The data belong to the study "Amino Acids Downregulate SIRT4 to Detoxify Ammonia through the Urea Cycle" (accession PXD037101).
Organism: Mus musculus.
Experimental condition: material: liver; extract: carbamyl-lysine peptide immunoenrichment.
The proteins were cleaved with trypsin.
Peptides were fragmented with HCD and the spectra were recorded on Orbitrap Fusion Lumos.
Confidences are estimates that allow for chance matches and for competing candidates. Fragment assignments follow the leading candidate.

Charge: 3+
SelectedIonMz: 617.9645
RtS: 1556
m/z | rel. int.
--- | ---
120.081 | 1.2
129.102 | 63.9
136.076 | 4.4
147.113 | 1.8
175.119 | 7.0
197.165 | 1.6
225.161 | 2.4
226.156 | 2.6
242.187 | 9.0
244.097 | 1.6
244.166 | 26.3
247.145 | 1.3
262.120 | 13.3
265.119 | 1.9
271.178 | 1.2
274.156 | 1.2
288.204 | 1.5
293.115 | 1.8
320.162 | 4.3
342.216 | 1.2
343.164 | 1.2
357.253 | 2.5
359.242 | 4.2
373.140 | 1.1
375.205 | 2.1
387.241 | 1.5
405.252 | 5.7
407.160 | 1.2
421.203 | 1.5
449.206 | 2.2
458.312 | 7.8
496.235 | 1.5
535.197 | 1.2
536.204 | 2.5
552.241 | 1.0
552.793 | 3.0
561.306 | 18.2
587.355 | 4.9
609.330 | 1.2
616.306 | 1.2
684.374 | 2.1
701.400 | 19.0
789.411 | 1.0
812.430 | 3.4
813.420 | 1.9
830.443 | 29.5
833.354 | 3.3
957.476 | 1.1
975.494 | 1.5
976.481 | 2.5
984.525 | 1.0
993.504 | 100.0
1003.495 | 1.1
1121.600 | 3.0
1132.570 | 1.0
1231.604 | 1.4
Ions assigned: 129.102 y1-H2O, 136.076 immonium Y, 147.113 y1, 1231.604 y10, 616.306 y10^2+, 789.411 y6
Hits:
1) APTSYTPDMVQEEQKK, probability 90%
Molecular formula: C79H126N20O29S
Theoretical neutral mass: 1850.8720 Da
Share of listed intensity explained: 19%
Backbone bonds with an ion: 3 of 15
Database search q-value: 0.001
Protein match: Transmembrane 6 superfamily member 2 (Tm6sf2, Q8R1J1)
Stretches of unproven order: A1-T6, P7-V10, Q11-K15